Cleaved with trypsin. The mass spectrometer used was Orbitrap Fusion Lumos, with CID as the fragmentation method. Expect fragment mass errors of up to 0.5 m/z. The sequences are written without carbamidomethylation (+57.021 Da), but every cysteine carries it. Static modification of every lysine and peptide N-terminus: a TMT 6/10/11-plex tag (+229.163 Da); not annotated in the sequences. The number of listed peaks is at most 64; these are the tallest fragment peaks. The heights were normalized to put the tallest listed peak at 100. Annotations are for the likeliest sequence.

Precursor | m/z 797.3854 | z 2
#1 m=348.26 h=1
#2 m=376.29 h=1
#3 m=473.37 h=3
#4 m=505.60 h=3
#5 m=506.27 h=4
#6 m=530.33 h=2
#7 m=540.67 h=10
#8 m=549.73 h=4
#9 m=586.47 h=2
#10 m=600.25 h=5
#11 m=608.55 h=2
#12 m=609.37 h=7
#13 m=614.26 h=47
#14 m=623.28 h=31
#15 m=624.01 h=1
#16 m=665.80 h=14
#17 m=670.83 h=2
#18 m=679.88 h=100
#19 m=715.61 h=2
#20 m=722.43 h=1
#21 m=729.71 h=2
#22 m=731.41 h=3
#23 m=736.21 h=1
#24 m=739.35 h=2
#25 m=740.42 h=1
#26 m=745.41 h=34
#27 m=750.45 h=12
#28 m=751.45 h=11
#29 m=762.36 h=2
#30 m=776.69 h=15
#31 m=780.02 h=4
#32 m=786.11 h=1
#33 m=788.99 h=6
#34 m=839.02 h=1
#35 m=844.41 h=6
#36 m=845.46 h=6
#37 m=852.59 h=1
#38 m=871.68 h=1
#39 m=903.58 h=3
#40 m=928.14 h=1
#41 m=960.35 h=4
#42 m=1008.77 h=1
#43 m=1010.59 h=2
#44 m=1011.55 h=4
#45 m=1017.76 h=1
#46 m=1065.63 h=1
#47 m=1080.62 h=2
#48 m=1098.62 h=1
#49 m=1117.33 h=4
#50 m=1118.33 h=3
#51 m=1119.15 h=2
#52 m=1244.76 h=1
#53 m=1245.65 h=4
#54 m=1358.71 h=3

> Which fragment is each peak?
844.41	y7
750.45	b4
623.28	b8++
540.67	b7-H2O++

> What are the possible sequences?
YHGYPYSFLMS
Posterior probability: 0.90
Other possibilities: none close

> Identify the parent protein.
Dolichyl-diphosphooligosaccharide--protein glycosyltransferase subunit MAGT1 (MAGT1, Q9H0U3), residues 325 to 335.

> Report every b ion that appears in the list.
b4 and b8.

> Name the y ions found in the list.
y7.